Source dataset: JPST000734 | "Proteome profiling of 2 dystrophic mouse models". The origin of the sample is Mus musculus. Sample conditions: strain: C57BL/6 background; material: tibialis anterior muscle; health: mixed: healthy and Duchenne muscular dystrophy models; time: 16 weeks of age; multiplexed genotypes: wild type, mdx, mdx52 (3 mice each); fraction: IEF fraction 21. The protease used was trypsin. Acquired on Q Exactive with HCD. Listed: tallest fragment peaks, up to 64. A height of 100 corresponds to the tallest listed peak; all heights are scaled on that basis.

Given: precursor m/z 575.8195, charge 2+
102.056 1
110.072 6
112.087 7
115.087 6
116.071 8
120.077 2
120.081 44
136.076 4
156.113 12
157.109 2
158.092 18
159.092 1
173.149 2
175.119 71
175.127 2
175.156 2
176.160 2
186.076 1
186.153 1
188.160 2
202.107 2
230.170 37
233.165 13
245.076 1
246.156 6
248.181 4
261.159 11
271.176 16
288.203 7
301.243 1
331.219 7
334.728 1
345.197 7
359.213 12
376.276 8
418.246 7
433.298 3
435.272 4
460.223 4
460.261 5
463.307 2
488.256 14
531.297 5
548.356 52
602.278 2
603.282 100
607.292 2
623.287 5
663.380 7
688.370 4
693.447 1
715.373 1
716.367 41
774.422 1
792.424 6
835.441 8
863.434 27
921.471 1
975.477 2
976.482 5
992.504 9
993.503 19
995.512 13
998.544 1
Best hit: [TMT6plex]-EEDIFIR - 50% / [TMT6plex]-EEDLFLR - 50%
Mass alone cannot separate the I and L versions.
Measured neutral mass: 1149.624 Da
Identified fragments under the best match: 102.06 imm E, 112.09 imm R-NH3, 120.08 imm F, 157.11 y_1-H2O, 158.09 y_1-NH3, 175.12 y_1, 230.17 tag ion, 233.17 int. IF-CO, 245.08 int. ED, 261.16 int. IF, 271.18 y_2-NH3, 288.20 y_2, 331.22 a_1, 359.21 b_1, 418.25 y_3-NH3, 435.27 y_3, 460.26 a_2, 488.26 b_2, 548.36 y_4, 603.28 b_3, 663.38 y_5, 688.37 a_4, 716.37 b_4, 792.42 y_6, 835.44 a_5, 863.43 b_5